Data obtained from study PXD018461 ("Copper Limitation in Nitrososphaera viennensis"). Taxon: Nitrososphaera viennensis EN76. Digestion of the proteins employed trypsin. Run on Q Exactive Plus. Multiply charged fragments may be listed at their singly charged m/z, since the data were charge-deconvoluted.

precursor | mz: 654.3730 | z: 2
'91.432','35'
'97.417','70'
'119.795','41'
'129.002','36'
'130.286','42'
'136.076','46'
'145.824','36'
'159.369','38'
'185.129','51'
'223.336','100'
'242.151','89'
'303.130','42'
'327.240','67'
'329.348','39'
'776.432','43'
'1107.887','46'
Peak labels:
- b2 +LA, 185.129
- b3 +G, 242.151
- y8-CH4SO, 776.432
Peptide: LAGLLSVFGGM[+15.9949]VK [0.60]
Observed mass: 1306.731 Da